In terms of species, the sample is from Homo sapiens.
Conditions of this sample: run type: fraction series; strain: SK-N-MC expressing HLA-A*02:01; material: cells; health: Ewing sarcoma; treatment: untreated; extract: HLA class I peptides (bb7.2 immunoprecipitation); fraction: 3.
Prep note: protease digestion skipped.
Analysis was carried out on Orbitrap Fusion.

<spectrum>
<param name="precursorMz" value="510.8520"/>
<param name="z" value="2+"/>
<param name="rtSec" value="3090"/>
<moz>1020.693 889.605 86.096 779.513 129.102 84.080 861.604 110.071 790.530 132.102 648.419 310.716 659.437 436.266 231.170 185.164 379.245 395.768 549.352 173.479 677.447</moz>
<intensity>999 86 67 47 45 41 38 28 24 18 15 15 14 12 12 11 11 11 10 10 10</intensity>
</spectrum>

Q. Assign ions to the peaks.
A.
| m/z | ion |
|---|---|
| 132.102 | y_1 +I |
| 231.170 | y_2 +V |
| 779.513 | y_7 |
| 379.245 | b_3 +KLH |
| 436.266 | b_4 +G |
| 677.447 | b_6 +KI |
| 790.530 | b_7 +L |
| 395.768 | b_7 2+ |
| 889.605 | b_8 +V |
| 659.437 | b_6-H2O |
| 861.604 | a_8 |
| 1020.693 | prec |
| 84.080 | imm K-NH3 |
| 86.096 | imm L/I |
| 110.071 | imm H |

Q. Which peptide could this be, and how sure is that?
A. KLHGKILVI (0.99)

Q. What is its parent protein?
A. RNA-binding protein 41 (RBM41, Q96IZ5), residues 374 to 382.

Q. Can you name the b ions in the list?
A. b3, b4, b6, b7 and b8.